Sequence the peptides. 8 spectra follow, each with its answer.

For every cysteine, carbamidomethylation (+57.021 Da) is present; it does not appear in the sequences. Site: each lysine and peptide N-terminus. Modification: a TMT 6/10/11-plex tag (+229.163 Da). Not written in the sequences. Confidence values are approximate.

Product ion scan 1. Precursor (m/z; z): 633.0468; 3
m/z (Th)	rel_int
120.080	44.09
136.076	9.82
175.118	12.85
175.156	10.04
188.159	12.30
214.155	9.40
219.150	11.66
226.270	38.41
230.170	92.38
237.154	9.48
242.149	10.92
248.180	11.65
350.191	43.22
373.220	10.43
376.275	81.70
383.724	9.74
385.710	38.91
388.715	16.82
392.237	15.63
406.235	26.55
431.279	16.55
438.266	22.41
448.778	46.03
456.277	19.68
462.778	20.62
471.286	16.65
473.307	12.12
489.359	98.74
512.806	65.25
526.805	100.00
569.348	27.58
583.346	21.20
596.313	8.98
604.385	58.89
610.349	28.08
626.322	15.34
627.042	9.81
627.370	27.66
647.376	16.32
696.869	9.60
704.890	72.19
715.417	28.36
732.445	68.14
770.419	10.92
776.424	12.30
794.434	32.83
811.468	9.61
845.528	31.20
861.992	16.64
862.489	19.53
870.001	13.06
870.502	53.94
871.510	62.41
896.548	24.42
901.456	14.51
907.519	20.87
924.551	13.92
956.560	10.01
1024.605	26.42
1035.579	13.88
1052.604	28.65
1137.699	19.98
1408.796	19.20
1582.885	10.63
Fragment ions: y1+ +K = 376.275; y2+ +L = 489.359; y3+ +D = 604.385; y4+ +Q = 732.445; y5+ +I = 845.528; b2+ +SR = 473.307; b2++ = 237.154; b4+ +PG = 627.370; b6+ +PS = 811.468; b6++ = 406.235; b7+ +L = 924.551; b7++ = 462.778; b8+ +Q = 1052.604; b8++ = 526.805; b9++ +I = 583.346; b10++ +Q = 647.376; b11++ +D = 704.890; y4-NH3+ = 715.417; y6-NH3+ = 956.560; b2-NH3+ = 456.277; b4-NH3+ = 610.349; b6-NH3+ = 794.434; b7-NH3+ = 907.519; b8-NH3+ = 1035.579; a7+ = 896.548; a8+ = 1024.605; p-H2O+++ = 627.042; int(LQ-CO) = 214.155; int(LQ) = 242.149; tag ion = 230.170
Peptide matches:
#1 SRPGPSLQIQDLK - very strong, 99%

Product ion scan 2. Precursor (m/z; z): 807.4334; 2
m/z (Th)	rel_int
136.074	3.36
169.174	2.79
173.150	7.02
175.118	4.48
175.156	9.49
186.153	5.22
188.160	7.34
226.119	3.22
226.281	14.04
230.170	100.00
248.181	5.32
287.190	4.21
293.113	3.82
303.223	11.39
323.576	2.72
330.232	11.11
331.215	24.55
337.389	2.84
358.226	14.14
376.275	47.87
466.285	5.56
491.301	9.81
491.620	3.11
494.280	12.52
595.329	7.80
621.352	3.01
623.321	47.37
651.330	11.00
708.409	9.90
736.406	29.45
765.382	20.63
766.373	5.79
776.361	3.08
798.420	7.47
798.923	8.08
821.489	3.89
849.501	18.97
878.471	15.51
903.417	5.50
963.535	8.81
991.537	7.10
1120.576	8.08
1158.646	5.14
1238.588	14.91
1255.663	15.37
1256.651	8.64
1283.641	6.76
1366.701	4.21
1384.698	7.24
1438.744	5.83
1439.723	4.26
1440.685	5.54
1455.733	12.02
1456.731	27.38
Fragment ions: y1+ +K = 376.275; y2+ +D = 491.301; y3+ +C = 651.330; y4+ +N = 765.382; y5+ +L = 878.471; y6+ +L = 991.537; y7+ +E = 1120.576; y8+ +Y = 1283.641; b1+ +T = 331.215; b2+ +Y = 494.280; b3+ +E = 623.321; b4+ +L = 736.406; b5+ +L = 849.501; b6+ +N = 963.535; b8+ +CD = 1238.588; a1+ = 303.223; a2+ = 466.285; a3+ = 595.329; a4+ = 708.409; a5+ = 821.489; p-H2O++ = 798.420; p-NH3++ = 798.923; int(YE) = 293.113; Imm-Y = 136.074; tag ion = 230.170
Peptide matches:
#1 TYELLNCDK - very strong, 99%

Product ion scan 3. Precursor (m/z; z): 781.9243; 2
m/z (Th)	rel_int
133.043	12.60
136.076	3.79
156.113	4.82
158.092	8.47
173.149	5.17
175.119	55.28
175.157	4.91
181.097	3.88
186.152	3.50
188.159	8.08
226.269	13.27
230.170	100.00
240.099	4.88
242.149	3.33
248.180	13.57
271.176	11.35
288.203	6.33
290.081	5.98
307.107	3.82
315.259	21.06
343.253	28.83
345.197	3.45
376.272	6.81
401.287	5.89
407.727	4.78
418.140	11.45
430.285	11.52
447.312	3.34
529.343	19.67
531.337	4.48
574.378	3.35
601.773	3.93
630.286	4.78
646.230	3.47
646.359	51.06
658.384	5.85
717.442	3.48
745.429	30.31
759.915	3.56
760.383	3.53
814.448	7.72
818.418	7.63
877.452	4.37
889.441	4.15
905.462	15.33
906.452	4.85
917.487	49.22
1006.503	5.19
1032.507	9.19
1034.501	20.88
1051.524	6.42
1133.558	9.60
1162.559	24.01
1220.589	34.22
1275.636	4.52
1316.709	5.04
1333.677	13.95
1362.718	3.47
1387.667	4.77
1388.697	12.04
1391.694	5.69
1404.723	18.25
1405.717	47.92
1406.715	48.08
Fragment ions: y1+ +R = 175.119; y2+ +L = 288.203; y3+ +I = 401.287; y4+ +Q = 529.343; y5+ +E = 658.384; y6+ +C = 818.418; y7+ +V = 917.487; y8+ +D = 1032.507; y9+ +T = 1133.558; y10+ +S = 1220.589; b1+ +L = 343.253; b2+ +S = 430.285; b3+ +T = 531.337; b4+ +D = 646.359; b5+ +V = 745.429; b6+ +C = 905.462; b7+ +E = 1034.501; b8+ +Q = 1162.559; b9+ +I = 1275.636; y1-NH3+ = 158.092; y2-NH3+ = 271.176; a1+ = 315.259; a7+ = 1006.503; int(QI) = 242.149; int(CE) = 290.081; int(CEQ) = 418.140; Imm-C(cam) = 133.043; tag ion = 230.170
Peptide matches:
#1 LSTDVCEQILR - very strong, 99%

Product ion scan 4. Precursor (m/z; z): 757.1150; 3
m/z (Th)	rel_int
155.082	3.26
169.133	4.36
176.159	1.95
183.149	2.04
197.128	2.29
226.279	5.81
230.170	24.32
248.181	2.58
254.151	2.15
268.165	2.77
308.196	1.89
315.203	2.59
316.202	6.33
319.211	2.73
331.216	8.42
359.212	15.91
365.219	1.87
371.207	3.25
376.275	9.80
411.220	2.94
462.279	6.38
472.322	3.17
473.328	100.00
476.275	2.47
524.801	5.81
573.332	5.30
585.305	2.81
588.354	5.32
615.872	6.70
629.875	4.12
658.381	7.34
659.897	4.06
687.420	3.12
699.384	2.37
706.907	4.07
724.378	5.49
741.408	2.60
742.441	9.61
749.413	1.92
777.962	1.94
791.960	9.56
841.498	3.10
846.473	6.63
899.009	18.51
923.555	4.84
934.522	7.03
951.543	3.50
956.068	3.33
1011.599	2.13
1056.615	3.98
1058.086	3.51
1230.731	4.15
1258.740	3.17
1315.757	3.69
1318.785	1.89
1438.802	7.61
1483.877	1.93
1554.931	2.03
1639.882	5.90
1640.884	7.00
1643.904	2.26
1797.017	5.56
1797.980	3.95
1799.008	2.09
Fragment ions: y1+ +K = 376.275; y2+ +P = 473.328; y3+ +D = 588.354; y4+ +V = 687.420; y8+ = 1011.599; y11+ +PPL = 1318.785; y11++ = 659.897; y16++ = 956.068; b1+ +E = 359.212; b3+ +PE = 585.305; b4+ +R = 741.408; b4++ = 371.207; b6+ +PL = 951.543; b6++ = 476.275; b7++ +P = 524.801; b8++ +P = 573.332; b9+ +L = 1258.740; b9++ = 629.875; b10+ +G = 1315.757; b10++ = 658.381; b11++ +P = 706.907; b13++ +VA = 791.960; b14++ +V = 841.498; b15+ +D = 1797.017; b15++ = 899.009; b4-NH3+ = 724.378; b5-NH3++ = 411.220; b6-NH3+ = 934.522; a1+ = 331.216; a6+ = 923.555; a9+ = 1230.731; int(GP) = 155.082; int(PV-CO) = 169.133; int(PV) = 197.128; int(GPV) = 254.151; int(PLG) = 268.165; int(PLP) = 308.196; int(PPLG) = 365.219; tag ion = 230.170
Peptide matches:
#1 EPERPLPPLGPVAVDPK - very strong, 99%

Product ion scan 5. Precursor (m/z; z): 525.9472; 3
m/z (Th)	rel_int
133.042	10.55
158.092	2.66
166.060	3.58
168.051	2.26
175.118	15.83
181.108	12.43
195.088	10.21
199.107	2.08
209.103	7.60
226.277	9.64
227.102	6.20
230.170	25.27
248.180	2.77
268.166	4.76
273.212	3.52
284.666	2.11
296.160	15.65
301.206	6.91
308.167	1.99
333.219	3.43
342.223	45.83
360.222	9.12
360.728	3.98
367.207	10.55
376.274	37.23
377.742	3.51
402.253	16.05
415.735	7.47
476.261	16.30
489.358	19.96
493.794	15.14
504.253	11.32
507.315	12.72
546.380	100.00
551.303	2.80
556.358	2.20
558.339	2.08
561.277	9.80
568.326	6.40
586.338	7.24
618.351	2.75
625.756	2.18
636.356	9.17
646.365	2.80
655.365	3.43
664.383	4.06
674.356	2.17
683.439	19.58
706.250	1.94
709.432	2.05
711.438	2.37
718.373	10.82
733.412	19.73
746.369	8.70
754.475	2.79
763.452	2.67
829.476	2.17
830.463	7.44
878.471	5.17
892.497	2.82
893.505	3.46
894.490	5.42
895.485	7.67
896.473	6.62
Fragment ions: y1+ +K = 376.274; y2+ +M = 507.315; y3+ +E = 636.356; y4+ +P = 733.412; y4++ = 367.207; y5+ +P = 830.463; y5++ = 415.735; b1+ +A = 301.206; b2+ +T = 402.253; b4+ +PS = 586.338; b5+ +C = 746.369; y3-H2O+ = 618.351; b4-H2O+ = 568.326; a1+ = 273.212; a4+ = 558.339; a5+ = 718.373; Imm-C(cam) = 133.042; tag ion = 230.170
Peptide matches:
#1 ATPSCPPEMK - very strong, 99%

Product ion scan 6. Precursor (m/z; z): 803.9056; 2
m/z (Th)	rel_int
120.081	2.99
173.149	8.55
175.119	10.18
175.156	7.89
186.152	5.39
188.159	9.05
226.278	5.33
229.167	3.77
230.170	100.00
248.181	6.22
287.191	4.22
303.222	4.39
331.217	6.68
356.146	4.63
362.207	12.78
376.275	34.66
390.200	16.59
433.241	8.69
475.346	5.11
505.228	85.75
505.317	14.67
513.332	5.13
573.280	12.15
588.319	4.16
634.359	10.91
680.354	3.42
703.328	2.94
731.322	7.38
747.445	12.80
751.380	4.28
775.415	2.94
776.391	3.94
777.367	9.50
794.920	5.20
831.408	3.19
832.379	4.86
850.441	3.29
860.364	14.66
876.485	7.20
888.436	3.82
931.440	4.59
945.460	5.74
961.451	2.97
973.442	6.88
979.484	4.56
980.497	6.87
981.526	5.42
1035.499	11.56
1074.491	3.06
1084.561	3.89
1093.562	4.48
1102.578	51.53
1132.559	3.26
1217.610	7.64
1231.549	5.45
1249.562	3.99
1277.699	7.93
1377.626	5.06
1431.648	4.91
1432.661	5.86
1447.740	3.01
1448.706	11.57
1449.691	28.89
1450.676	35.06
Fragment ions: y1+ +K = 376.275; y2+ +E = 505.317; y3+ +E = 634.359; y4+ +L = 747.445; y5+ +E = 876.485; y7+ +PE = 1102.578; y8+ +D = 1217.610; b1+ +C = 390.200; b2+ +D = 505.228; b4+ +PE = 731.322; b5+ +E = 860.364; b6+ +L = 973.442; y7-H2O+ = 1084.561; a1+ = 362.207; a4+ = 703.328; int(PEE) = 356.146; tag ion = 230.170
Peptide matches:
#1 CDPEELEEK - very strong, 99%

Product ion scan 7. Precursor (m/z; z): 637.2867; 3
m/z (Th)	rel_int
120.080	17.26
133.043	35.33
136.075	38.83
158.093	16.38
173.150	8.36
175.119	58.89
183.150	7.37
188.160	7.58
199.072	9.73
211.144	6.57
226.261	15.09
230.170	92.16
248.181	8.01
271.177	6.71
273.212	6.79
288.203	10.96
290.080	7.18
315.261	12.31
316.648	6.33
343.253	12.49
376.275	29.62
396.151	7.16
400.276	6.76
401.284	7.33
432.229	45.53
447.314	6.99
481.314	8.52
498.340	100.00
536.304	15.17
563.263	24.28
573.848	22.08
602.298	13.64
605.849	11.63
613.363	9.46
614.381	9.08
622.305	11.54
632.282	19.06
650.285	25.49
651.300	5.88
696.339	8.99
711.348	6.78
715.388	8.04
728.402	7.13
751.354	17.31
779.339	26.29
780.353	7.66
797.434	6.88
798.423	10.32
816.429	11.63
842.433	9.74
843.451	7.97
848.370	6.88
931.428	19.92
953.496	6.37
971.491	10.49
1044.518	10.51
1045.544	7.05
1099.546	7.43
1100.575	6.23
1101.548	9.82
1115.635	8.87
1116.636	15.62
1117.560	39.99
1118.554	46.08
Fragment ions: y1+ +R = 175.119; y2+ +L = 288.203; y3+ +L = 401.284; y4+ +P = 498.340; y5+ +D = 613.363; y6+ +D = 728.402; y7+ +N = 842.433; y8+ +E = 971.491; b2+ +SD = 432.229; b3+ +M = 563.263; b5+ +SE = 779.339; y1-NH3+ = 158.093; y2-NH3+ = 271.177; y4-NH3+ = 481.314; b4-H2O+ = 632.282; a5+ = 751.354; Imm-C(cam) = 133.043; tag ion = 230.170
Peptide matches:
#1 SDMSECENDDPLLR - very strong, 99%

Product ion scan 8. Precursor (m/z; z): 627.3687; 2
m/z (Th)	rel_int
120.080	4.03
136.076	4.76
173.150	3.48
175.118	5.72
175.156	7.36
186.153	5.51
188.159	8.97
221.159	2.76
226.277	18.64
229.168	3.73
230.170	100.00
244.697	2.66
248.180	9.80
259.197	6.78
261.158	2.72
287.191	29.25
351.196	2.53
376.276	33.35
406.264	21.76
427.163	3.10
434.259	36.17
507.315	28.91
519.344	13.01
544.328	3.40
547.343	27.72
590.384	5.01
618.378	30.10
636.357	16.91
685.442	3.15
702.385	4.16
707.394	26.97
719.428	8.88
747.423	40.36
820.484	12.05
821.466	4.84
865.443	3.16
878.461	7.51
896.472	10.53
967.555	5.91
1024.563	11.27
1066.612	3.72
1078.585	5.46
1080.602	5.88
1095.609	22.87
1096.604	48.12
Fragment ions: y1+ +K = 376.276; y2+ +M = 507.315; y3+ +E = 636.357; y4+ +A = 707.394; y5+ +L = 820.484; y6+ +F = 967.555; b1+ +G = 287.191; b2+ +F = 434.259; b3+ +L = 547.343; b4+ +A = 618.378; b5+ +E = 747.423; b6+ +M = 878.461; a1+ = 259.197; a2+ = 406.264; a3+ = 519.344; a4+ = 590.384; a5+ = 719.428; int(FL) = 261.158; Imm-F = 120.080; tag ion = 230.170
Peptide matches:
#1 GFLAEMK - very strong, 99%

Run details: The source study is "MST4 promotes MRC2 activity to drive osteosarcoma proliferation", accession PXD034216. Species of origin: Homo sapiens. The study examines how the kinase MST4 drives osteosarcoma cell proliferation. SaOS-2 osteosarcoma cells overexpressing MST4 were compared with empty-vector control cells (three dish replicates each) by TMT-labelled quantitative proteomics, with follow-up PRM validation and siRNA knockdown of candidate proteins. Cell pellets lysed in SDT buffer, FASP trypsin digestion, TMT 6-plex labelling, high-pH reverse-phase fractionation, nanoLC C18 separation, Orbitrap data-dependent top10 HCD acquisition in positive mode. The sample: strain: SaOS-2; material: osteosarcoma cells; tmt mix: MST4 overexpression and empty vector control, three replicates each. Digestion enzyme: trypsin. The mass spectrometer used was Orbitrap Fusion, with HCD as the fragmentation method.